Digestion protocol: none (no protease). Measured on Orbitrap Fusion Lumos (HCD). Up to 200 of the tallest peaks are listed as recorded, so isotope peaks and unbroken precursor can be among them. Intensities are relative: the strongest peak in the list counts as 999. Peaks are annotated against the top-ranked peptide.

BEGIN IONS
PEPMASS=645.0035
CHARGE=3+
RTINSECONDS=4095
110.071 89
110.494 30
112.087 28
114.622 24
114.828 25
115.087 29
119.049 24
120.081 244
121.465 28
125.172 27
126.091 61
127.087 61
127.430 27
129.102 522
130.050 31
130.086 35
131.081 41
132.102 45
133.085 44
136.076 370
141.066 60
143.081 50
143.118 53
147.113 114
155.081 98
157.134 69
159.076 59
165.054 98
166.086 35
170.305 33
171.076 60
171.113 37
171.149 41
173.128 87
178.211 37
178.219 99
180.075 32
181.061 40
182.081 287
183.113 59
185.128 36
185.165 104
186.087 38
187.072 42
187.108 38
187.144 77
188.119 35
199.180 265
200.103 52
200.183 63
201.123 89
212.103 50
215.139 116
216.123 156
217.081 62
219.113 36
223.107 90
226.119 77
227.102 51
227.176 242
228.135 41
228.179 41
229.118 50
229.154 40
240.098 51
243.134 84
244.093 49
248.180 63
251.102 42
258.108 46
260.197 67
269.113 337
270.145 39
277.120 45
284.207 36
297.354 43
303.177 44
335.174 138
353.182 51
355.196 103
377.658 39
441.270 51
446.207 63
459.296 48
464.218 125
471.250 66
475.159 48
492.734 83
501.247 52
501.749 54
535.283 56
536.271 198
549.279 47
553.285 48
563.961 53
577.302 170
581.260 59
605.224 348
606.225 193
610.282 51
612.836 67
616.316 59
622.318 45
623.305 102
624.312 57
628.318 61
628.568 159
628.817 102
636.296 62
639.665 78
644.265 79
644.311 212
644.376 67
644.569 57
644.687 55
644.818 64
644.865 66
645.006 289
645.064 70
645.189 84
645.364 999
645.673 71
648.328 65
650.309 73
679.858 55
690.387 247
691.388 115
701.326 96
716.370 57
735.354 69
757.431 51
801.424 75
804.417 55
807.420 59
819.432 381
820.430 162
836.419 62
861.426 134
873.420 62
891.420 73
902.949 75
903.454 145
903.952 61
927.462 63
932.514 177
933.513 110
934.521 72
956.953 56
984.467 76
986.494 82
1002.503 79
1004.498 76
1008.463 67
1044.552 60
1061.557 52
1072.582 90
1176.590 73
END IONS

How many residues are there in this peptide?
17 residues.

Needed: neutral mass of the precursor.
1931.989 Da, where the mass equals 3 times (m/z − 1.00728).

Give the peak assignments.
y1: 147.113
y3: 335.174
y4: 464.218
y5: 577.302
y6: 690.387
y7: 819.432
y8: 932.514
y9: 1061.557
y10: 1176.590
y15^3+: 563.961
y16^2+: 902.949
b7: 757.431
b9^2+: 501.247
b11^2+: 622.318
y1-18: 129.102
y1-17: 130.086
y4-18: 446.207
y7-18: 801.424
b2-18: 226.119
b2-17: 227.102
b9-17: 984.467
b9-17^2+: 492.734
b10-17^2+: 549.279
p^3+: 645.006
b9^2+ iso1: 501.749
y6 iso1: 691.388
y7 iso1: 820.430
y16^2+ iso1: 903.454
y16^2+ iso2: 903.952
y8 iso1: 933.513
y8 iso2: 934.521

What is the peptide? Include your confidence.
KDGKTLNDELEIIEGMK
Confidence: 99%